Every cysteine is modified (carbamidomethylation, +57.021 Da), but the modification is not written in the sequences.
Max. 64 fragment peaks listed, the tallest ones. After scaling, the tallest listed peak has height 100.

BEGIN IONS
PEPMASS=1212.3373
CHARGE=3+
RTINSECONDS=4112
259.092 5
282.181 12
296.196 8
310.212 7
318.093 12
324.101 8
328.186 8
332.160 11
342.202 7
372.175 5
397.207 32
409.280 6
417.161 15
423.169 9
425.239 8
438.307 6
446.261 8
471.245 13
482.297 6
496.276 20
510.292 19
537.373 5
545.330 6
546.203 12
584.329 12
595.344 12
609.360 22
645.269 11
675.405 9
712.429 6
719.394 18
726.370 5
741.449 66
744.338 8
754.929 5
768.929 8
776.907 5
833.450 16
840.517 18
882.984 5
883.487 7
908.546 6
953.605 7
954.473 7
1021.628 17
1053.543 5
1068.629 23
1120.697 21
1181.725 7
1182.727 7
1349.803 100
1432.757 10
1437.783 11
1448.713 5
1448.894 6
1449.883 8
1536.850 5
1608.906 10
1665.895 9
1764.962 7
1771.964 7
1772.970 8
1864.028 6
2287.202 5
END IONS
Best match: LVEELKPLVVSDDVEVVYCVPAIDIVPVVEAVK
Posterior probability: 0.98
Modified residues: only the fixed ones
Theoretical neutral mass: 3633.9831 Da
Explained intensity: 83%
Bond coverage: 19 of 32
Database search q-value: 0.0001
Protein: Triosephosphate isomerase (tpiA, C7GDN1)
Residues: 23-55
Stretches of unproven order: L1-E3, P7-V9, S11-D13, C19-V20, P21-I23, P27-V28, E30-K33
Interpreted peaks:
m/z 446.261: y4
m/z 545.330: y5
m/z 741.449: y7
m/z 840.517: y8
m/z 953.605: y9
m/z 1068.629: y10
m/z 1349.803: y13
m/z 675.405: y13^2
m/z 1608.906: y15
m/z 1771.964: y16
m/z 342.202: b3
m/z 471.245: b4
m/z 584.329: b5
m/z 712.429: b6
m/z 1021.628: b9
m/z 1120.697: b10
m/z 1437.783: b13
m/z 719.394: b13^2
m/z 1536.850: b14
m/z 768.929: b14^2
m/z 1665.895: b15
m/z 833.450: b15^2
m/z 1764.962: b16
m/z 882.984: b16^2
m/z 1864.028: b17
m/z 259.092: int EE
m/z 282.181: int PAI
m/z 296.196: int VPV
m/z 310.212: int PLV
m/z 318.093: int SDD
m/z 324.101: int YC
m/z 328.186: int VEV
m/z 372.175: int EEL
m/z 397.207: int PAID
m/z 409.280: int PLVV
m/z 417.161: int VSDD
m/z 423.169: int VYC
m/z 425.239: int DIVP
m/z 438.307: int KPLV
m/z 496.276: int PVVEA
m/z 510.292: int PAIDI
m/z 595.344: int PVVEAV
m/z 609.360: int PAIDIV
m/z 883.487: b16^2 isotope
m/z 1772.970: y16 isotope

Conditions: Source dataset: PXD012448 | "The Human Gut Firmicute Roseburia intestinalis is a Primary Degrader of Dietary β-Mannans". Material from Roseburia intestinalis L1-82 was analysed. Sample details: strain: L1-82; genome: PRJNA30005; medium: YCFA with 0.5% glucose; time: mid-exponential phase. Proteins were subjected to digestion with trypsin. The measurements used Q Exactive as the mass spectrometer and HCD for fragmentation.